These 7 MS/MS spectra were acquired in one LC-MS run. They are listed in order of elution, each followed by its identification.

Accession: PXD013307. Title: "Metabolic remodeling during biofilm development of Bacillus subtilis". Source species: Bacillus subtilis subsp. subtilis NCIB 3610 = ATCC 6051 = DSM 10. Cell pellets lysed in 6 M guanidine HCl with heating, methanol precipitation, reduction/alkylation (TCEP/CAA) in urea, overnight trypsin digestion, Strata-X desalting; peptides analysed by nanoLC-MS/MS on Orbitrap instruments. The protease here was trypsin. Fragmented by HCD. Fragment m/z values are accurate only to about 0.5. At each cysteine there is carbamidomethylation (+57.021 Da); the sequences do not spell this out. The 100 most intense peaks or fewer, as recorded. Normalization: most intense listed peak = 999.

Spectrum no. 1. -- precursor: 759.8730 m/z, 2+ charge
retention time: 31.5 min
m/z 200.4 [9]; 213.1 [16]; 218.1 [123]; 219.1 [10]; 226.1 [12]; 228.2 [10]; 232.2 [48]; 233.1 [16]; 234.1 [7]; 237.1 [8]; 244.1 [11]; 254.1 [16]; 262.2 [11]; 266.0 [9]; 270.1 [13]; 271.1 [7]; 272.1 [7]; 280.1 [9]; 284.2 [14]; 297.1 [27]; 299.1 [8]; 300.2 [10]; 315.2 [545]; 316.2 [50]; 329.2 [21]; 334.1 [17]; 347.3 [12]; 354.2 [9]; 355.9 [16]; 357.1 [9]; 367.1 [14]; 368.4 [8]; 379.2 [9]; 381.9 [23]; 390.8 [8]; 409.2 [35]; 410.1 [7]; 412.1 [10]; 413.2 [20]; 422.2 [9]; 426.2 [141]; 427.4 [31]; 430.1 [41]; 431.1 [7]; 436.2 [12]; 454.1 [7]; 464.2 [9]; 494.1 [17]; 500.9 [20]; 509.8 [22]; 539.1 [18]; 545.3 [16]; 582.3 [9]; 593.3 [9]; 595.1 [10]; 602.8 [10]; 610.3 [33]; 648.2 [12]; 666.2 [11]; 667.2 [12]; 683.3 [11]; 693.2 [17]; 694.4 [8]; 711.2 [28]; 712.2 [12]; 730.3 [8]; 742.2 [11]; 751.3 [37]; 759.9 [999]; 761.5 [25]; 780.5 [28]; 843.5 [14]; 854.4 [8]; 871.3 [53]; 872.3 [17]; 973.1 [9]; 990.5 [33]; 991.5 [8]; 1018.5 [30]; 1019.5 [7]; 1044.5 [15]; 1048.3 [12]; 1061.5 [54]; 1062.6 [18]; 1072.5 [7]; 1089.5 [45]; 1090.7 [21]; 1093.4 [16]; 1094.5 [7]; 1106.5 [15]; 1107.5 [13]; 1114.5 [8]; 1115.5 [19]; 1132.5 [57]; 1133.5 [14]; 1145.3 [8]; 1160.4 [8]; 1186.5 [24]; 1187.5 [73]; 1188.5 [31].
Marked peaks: y3 at 315.2, b4 at 426.2, y2 at 218.1, b11-NH3 at 1187.5, a10 at 1061.5, b8 at 871.3, b10 at 1089.5, y4 at 430.1, b4-NH3 at 409.2, a9 at 990.5, b6 at 610.3, b11-NH3 isotope at 1188.5, b4 isotope at 427.4, b9 at 1018.5, y3-H2O at 297.1, b11-H2O at 1186.5, y4-NH3 at 413.2, b8 isotope at 872.3, b2 at 254.1, y10 at 1093.4, y6 at 648.2, a2 at 226.1, b9 isotope at 1019.5, b4-NH3 isotope at 410.1, y4 isotope at 431.1, y10 isotope at 1094.5
Leading candidate: RPGDIATCFADPAK (prob. 99%)
Bonds covered: 8 of 13; Protein's organism: Bacillus subtilis; Residues whose order the peaks leave open: R1-P2, G3-D4, I5-A6, T7-C8, A13-K14

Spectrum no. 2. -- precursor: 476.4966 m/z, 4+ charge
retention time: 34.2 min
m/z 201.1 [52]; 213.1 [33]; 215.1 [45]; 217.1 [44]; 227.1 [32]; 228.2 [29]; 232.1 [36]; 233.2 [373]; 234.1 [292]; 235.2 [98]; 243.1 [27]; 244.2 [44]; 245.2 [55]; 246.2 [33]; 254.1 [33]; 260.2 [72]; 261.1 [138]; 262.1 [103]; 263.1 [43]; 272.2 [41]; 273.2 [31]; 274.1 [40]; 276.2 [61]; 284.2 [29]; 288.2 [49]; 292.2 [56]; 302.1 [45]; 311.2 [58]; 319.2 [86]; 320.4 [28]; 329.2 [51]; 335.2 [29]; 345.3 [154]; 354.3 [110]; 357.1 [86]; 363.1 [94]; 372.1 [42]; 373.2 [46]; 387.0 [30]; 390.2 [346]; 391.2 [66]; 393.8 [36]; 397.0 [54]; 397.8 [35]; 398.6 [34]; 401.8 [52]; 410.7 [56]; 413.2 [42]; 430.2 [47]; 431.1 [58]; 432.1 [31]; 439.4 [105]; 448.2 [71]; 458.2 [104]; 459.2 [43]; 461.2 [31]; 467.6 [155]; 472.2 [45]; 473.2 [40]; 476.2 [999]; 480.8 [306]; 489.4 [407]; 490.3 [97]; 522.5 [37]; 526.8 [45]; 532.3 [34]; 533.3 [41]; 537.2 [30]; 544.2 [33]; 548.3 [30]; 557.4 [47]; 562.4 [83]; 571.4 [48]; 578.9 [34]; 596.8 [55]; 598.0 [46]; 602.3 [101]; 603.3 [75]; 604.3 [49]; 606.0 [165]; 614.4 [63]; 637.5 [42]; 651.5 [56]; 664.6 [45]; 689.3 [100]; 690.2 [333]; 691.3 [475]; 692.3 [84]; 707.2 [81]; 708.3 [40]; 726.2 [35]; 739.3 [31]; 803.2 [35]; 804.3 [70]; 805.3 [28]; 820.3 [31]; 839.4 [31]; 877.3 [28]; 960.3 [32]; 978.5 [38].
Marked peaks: y5 at 489.4, y4 at 390.2, b6-NH3 at 690.2, b9-H2O++ at 480.8, b6++ at 354.3, b8++ at 439.4, y6 at 602.3, y5 isotope at 490.3, y3 at 319.2, b6 at 707.2, y4 isotope at 391.2, b11++ at 651.5, b7++ at 410.7, b10++ at 571.4, y2-NH3 at 215.1, y4-H2O at 372.1, b6 isotope at 708.3, b9 at 978.5, y2 at 232.1, b8 at 877.3
Leading candidate: RAHDLNIGTYCIVASGR (prob. 99%)
Bonds covered: 10 of 16; Protein's organism: Bacillus subtilis; Residues whose order the peaks leave open: R1-N6, G16-R17

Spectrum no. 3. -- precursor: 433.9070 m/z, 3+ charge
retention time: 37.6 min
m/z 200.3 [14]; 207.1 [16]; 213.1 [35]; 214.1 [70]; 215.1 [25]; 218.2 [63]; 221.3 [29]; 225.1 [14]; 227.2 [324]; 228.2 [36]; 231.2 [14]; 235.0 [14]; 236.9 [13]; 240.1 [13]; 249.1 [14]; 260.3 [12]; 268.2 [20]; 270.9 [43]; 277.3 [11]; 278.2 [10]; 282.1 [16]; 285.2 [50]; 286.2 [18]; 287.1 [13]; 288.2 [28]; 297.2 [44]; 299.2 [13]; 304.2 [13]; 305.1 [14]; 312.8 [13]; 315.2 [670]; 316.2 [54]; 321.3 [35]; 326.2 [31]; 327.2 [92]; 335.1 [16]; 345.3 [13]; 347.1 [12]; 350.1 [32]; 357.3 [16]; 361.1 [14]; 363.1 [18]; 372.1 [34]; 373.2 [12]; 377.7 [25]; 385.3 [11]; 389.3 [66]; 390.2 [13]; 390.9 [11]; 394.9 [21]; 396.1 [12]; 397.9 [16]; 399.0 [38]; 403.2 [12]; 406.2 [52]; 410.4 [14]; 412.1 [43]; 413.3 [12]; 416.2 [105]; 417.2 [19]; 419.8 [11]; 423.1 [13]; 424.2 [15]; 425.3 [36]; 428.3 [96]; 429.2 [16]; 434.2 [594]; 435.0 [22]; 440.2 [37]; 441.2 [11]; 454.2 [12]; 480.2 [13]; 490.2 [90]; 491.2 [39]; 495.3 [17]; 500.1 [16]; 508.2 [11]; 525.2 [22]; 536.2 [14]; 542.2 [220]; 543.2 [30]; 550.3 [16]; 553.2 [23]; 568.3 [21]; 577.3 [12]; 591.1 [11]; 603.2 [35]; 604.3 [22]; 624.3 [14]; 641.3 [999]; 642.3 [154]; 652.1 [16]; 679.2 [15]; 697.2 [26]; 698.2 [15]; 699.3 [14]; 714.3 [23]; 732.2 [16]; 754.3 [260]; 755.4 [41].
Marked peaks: y7++ at 416.2, prec-H2O+++ at 428.3, y4 at 490.2, y3 at 389.3, b2 at 285.2, y4 isotope at 491.2, b3 at 372.1, y2 at 288.2, b6 at 697.2, b5 at 568.3, b6 isotope at 698.2, y3 isotope at 390.2, b3 isotope at 373.2
Leading candidate: FHSPVELTTIR (prob. 90%)
Bonds covered: 8 of 10; Protein's organism: Bacillus subtilis; Residues whose order the peaks leave open: F1-H2, I10-R11

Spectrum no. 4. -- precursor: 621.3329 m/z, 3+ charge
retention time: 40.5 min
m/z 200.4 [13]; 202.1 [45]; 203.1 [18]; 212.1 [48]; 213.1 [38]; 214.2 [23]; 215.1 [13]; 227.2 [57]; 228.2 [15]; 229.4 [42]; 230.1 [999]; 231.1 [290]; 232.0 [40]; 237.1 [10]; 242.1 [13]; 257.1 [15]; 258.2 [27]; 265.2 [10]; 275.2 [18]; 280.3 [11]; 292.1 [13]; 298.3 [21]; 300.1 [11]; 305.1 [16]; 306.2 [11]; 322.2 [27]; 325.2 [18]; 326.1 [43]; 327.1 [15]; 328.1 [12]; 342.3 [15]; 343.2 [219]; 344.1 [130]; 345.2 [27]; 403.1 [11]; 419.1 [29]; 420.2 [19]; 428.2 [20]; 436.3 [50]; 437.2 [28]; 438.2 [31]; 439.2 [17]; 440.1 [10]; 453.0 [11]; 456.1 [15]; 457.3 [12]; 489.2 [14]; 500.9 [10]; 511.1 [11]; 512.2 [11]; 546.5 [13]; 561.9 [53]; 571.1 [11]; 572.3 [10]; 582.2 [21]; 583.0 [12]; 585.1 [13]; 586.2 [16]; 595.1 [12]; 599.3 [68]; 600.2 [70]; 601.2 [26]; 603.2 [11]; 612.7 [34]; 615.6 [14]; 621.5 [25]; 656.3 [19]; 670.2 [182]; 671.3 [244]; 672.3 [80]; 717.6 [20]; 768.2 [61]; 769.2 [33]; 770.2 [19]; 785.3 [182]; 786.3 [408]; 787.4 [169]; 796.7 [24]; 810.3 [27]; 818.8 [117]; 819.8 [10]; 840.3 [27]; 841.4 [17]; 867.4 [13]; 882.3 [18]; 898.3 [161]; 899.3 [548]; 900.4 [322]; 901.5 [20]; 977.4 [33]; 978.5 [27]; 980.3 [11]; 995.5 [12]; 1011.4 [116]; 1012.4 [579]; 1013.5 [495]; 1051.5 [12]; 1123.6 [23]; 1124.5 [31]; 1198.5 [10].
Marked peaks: b14-H2O++ at 785.3, y14++ at 818.8, y13++ at 768.2, b2 at 227.2, y8 at 977.4, y3 at 438.2, y2-NH3 at 258.2, y7 at 840.3, y12++ at 717.6, y7 isotope at 841.4
Leading candidate: LITTNDNIHALAFYQK (prob. 90%)
Bonds covered: 6 of 15; Protein's organism: Bacillus subtilis; Residues whose order the peaks leave open: N5-I8, A10-F13, Y14-K16

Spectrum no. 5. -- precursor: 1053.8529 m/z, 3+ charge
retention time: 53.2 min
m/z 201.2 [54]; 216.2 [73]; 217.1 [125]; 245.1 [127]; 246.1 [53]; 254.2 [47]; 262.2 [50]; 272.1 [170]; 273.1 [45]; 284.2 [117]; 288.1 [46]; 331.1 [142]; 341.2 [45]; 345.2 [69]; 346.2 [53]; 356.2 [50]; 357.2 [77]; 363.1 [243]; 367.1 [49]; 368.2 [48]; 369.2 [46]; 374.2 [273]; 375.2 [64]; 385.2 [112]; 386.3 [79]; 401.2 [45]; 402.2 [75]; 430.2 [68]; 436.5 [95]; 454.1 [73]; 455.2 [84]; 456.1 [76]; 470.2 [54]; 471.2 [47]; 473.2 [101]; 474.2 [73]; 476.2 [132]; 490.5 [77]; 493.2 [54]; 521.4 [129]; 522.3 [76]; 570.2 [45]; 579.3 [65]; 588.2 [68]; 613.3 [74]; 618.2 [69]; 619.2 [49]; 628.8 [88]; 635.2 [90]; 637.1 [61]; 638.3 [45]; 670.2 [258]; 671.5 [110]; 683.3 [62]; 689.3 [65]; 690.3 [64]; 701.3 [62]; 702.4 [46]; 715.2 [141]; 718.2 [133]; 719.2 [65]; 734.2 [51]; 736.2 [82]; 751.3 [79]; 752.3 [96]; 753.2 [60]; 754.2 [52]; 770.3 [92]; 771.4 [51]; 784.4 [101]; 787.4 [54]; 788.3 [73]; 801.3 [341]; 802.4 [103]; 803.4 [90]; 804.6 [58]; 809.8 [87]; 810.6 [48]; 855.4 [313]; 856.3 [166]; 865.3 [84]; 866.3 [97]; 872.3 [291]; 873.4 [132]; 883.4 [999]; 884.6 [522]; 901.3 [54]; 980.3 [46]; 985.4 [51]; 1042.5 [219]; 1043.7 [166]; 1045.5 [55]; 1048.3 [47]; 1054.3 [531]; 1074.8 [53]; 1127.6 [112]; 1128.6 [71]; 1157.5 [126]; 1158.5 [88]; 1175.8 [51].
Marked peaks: b9 at 883.4, b9 isotope at 884.6, y7 at 801.3, y8-NH3 or a9 at 855.4, y8 at 872.3, y6 or b6 at 670.2, y3 at 363.1, y10 at 1042.5, y10 isotope at 1043.7, y4 at 476.2, y8 isotope at 873.4, y11 at 1157.5, b11 at 1127.6, y7 isotope at 802.4, b8 at 784.4, b16++ or b9-NH3 at 866.3, y11 isotope at 1158.5, b12++ at 628.8, b15++ at 809.8, b9-H2O at 865.3, y5 at 613.3, b11 isotope at 1128.6, b4 at 470.2, y9 at 985.4, y2-H2O at 288.1
Leading candidate: EAIREAGGVPFEFNTIGVDDGIAMGHIGMR (prob. 99%)
Bonds covered: 14 of 29; Protein's organism: Bacillus subtilis; Residues whose order the peaks leave open: E1-R4, E5-G8, P10-F11, F13-T15, I16-D19, M24-G25, G28-R30

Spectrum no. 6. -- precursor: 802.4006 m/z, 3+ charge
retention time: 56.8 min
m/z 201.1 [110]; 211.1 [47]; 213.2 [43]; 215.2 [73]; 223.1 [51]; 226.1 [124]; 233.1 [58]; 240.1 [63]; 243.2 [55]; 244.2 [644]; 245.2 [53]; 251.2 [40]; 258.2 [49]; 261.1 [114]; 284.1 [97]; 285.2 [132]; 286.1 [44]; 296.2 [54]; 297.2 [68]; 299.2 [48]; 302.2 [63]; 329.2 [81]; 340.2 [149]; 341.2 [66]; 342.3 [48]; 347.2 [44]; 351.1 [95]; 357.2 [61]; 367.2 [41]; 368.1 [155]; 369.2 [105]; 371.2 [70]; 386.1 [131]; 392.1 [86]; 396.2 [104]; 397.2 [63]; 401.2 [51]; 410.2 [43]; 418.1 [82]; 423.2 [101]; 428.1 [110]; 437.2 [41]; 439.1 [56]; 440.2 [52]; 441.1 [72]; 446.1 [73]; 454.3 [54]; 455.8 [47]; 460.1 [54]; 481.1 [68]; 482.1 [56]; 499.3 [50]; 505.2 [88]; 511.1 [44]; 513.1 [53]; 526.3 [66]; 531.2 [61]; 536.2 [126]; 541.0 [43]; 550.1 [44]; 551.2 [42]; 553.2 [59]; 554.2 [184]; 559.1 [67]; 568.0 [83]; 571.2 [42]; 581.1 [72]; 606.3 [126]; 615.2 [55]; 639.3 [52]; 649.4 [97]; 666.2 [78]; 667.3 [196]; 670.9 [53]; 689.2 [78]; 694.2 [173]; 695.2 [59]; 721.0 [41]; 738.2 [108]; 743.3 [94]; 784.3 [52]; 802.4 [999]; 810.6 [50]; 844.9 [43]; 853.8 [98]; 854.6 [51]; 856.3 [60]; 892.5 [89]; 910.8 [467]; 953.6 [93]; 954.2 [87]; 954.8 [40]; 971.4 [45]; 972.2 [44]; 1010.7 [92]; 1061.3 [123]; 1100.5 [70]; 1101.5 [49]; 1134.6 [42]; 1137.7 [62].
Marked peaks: y2-NH3 at 244.2, y16++ at 910.8, b4-H2O at 368.1, b3 at 285.2, b4 at 386.1, y5 at 606.3, y19++ at 1061.3, y2 at 261.1, y15++ at 853.8, y6 at 743.3, y18++ at 1010.7, y4 at 505.2, y17++ at 954.2, y3 at 392.1, y9 at 1100.5, y7 at 856.3, y2-H2O at 243.2, y14++ at 810.6, b5 at 499.3, y9 isotope at 1101.5, y8 at 971.4, y15-H2O++ at 844.9
Leading candidate: ANVTLSISTSAMEEDIHTLMNK (prob. 90%)
Bonds covered: 14 of 21; Protein's organism: Bacillus subtilis; Residues whose order the peaks leave open: A1-V3, T9-E13, N21-K22

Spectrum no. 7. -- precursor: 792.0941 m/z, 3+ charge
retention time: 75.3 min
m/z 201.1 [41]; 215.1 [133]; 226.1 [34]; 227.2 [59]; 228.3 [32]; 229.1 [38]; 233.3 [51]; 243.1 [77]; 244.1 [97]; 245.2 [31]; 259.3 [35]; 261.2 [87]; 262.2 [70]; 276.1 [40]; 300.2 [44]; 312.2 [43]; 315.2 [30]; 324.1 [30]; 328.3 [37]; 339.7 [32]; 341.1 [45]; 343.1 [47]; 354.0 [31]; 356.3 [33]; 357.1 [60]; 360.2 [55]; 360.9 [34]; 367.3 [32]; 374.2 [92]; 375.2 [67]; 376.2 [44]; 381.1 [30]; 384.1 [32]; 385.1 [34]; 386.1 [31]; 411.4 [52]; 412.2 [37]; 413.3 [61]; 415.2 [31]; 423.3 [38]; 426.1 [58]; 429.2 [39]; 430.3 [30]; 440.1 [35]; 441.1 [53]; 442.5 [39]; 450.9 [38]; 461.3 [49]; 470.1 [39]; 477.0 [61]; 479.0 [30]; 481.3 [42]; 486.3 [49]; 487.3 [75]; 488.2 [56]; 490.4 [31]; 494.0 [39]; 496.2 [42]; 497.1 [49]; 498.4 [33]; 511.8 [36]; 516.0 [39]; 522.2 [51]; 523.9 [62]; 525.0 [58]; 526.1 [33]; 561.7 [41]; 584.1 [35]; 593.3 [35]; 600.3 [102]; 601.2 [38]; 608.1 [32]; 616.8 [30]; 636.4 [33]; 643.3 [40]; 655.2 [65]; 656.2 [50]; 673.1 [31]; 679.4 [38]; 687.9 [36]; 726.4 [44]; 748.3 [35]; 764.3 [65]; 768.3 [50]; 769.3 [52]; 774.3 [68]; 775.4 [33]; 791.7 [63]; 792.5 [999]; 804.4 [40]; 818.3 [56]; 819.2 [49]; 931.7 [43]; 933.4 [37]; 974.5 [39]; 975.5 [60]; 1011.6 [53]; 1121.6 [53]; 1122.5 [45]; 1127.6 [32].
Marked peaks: a2 at 215.1, y5 at 600.3, y2-NH3 or y4++ at 244.1, y3 at 374.2, y2 at 261.2, b2 at 243.1, y4 at 487.3, y9 at 1121.6, b9 at 1011.6, b7 at 768.3, y9 isotope at 1122.5, y8 at 974.5, b4 at 429.2, y5 isotope at 601.2
Leading candidate: EIADLLIDQIEFCDVLILNK (prob. 99%)
Bonds covered: 10 of 19; Protein's organism: Bacillus subtilis; Residues whose order the peaks leave open: E1-I2, A3-D4, D8-Q9, I10-E11, C13-V15, N19-K20